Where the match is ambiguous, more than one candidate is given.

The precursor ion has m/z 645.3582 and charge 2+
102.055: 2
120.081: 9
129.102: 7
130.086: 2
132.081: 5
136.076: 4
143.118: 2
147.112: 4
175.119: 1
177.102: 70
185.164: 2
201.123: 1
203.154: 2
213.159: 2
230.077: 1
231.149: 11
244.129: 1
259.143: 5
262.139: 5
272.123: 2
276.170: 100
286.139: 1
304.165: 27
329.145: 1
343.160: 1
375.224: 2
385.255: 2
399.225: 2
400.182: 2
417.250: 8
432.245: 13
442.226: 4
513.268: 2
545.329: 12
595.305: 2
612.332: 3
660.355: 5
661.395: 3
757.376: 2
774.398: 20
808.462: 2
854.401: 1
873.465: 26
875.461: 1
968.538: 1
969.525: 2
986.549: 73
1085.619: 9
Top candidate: [Carbamidomethyl]-FVLVNDLGLDK
Assignment confidence: 80%
Peaks accounted for:
* 120.081 = imm(F)
* 129.102 = y1-H2O
* 130.086 = y1-NH3
* 147.112 = y1
* 177.102 = a1
* 185.164 = internal VL-CO
* 213.159 = internal VL
* 230.077 = internal ND
* 244.129 = y2-H2O
* 262.139 = y2
* 276.170 = a2
* 286.139 = internal DLG
* 304.165 = b2
* 329.145 = internal VND
* 343.160 = internal NDL
* 375.224 = y3
* 399.225 = internal DLGL
* 400.182 = internal NDLG
* 417.250 = b3
* 432.245 = y4
* 442.226 = internal LVND
* 545.329 = y5
* 660.355 = y6
* 757.376 = y7-NH3
* 774.398 = y7
* 873.465 = y8
* 968.538 = y9-H2O
* 969.525 = y9-NH3
* 986.549 = y9
* 1085.619 = y10

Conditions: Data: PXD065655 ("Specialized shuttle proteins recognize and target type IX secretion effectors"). The sample was prepared from Flavobacterium johnsoniae. The sample: strain: CJ1827 (streptomycin-resistant derivative of ATCC 17061); material: cell lysate; medium: Casitone Yeast Extract (CYE); extract: anti-GFP co-immunoprecipitation after DSSO cross-linking. The protease here was trypsin. Recorded on Q Exactive Plus. Processing: isotope clusters collapsed and converted to charge 1; other peaks left as measured.